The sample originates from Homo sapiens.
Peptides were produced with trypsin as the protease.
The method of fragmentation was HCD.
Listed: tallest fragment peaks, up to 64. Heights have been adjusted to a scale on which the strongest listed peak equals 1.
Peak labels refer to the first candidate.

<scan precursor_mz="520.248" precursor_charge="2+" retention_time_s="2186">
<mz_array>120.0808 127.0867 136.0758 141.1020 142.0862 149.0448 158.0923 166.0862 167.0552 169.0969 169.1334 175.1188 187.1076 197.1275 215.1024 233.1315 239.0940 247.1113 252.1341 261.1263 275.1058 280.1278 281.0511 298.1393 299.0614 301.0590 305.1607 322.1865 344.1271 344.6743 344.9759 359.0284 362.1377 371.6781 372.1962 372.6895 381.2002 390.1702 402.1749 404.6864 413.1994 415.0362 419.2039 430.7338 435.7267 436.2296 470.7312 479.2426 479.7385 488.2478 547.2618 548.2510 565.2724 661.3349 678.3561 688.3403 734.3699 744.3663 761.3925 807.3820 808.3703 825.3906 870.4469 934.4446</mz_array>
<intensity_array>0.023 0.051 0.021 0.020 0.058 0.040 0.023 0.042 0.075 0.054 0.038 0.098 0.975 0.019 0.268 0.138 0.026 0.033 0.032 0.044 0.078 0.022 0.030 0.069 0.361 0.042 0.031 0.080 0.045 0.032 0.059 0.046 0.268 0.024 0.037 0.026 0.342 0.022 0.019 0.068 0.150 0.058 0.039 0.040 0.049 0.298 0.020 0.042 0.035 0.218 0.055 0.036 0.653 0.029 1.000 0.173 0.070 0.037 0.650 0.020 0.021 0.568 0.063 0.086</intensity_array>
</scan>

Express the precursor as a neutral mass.
With 1.00728 as the proton mass, (m/z − 1.00728) × 2 = 1038.481 Da.

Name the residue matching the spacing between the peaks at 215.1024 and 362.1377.
The interval measures 147.0353 and matches methionine (M) with oxidation, residue mass 147.0354.

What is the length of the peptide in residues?
Number of residues: 8.

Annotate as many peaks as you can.
ion	m/z
y5+	678.3561
a2+	187.1076
y4+	565.2724
y6-CH4SO+	761.3925
y6+	825.3906
y6-CH4SO++	381.2002
y3+	436.2296
b3+	362.1377
b2+	215.1024
p-CH4SO++	488.2478
y6++	413.1994
int. M[Oxidation]L-CO	233.1315
y1+	175.1188
y2+	322.1865
b3-CH4SO+	298.1393
y6-NH3++	404.6864
y4-H2O+	547.2618
b3-H2O+	344.1271
int. M[Oxidation]L	261.1263
y3-NH3+	419.2039
y4-NH3+	548.2510
int. VM[Oxidation]	247.1113
y2-NH3+	305.1607
y5-NH3+	661.3349
F immonium	120.0808
y1-NH3+	158.0923
int. M[Oxidation]LE	390.1702
y6-NH3+	808.3703
y6-H2O+	807.3820

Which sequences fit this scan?
1. DVM[Oxidation]LENFR | high